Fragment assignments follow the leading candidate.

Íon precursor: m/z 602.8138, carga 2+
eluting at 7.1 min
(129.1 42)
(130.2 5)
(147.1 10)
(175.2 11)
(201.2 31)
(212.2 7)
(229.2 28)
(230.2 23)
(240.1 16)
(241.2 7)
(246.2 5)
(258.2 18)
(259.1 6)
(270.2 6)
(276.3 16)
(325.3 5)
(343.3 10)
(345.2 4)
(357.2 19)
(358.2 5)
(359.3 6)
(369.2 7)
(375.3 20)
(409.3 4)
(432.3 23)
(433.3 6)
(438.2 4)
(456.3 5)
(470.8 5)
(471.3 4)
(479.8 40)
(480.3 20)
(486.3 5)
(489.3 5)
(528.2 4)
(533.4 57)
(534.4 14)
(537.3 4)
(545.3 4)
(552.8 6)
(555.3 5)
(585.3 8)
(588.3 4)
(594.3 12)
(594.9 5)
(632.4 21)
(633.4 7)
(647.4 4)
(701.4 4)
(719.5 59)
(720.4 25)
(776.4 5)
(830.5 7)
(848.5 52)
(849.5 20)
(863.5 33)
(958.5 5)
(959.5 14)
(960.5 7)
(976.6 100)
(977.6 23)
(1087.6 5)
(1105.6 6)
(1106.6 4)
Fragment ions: 175.2 = y1 | 276.3 = y2 | 375.3 = y3 | 432.3 = y4 | 533.4 = y5 | 632.4 = y6 | 719.5 = y7 | 848.5 = y8 | 976.6 = y9 | 1105.6 = y10 | 229.2 = b2 | 357.2 = b3 | 486.3 = b4 | 701.4 = y7-H2O | 958.5 = y9-H2O | 959.5 = y9-NH3 | 479.8 = y9-H2O^2+ | 1087.6 = y10-H2O | 555.3 = b5-H2O | 201.2 = a2 | 545.3 = a5 | 258.2 = y2-H2O or y5-H2O^2+ | 433.3 = y4 iso1 | 534.4 = y5 iso1 | 633.4 = y6 iso1 | 720.4 = y7 iso1 | 849.5 = y8 iso1 | 960.5 = y9-NH3 iso1 | 977.6 = y9 iso1 | 1106.6 = y10 iso1
Candidate peptides: {"VEQESVTGVTR": "99%"}
Modified residues: none
Elemental formula: C49H85N15O20
Share of listed intensity explained: 68%
From protein: DNA helicase (Nmar_0242, A9A310)
Measured neutral mass: 1203.613 Da

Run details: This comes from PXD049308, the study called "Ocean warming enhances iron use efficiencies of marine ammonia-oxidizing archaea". The analysed material came from Nitrosopumilus maritimus SCM1. Recorded for this sample: strain: SCM1; material: whole cells; medium: trace metal clean medium with 1 mM ammonia. enzyme=trypsin. The spectra were recorded on Orbitrap Fusion. Fragment m/z values are accurate only to about 0.5.